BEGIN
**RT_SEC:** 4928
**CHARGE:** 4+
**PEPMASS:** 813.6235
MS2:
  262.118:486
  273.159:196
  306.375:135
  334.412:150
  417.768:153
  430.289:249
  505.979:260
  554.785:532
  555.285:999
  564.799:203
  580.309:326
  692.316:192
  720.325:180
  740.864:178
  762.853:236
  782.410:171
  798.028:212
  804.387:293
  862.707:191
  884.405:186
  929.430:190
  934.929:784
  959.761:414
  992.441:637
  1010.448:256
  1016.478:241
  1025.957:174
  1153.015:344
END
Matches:
1) GFGLGPHGHSPSHDTC[Carbamidomethyl]QYNTLNAEEDRVR (highly likely, 90%)
Modified residues: carbamidomethylation on C16 | Theoretical neutral mass: 3250.4599 Da | Precursor mass error: +1.5 ppm | Stretches of unproven order: G1-G3, G5-H7, G8-H9, P11-H13, Q17-E25, R27-R29
Peak identities: 934.929 y15++, 992.441 y16++, 262.118 b3, 959.761 y25+++, 1153.015 y19++, 804.387 y13++, 430.289 y3, 798.028 y20+++, 273.159 y4++, 692.316 b14++, 862.707 y22+++, 929.430 b10-H2O, 884.405 y14++

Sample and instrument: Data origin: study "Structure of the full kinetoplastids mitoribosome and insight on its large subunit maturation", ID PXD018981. The study covers Leishmania tarentolae and Trypanosoma cruzi cruzi. The proteins were cleaved with trypsin. MS used: Q Exactive.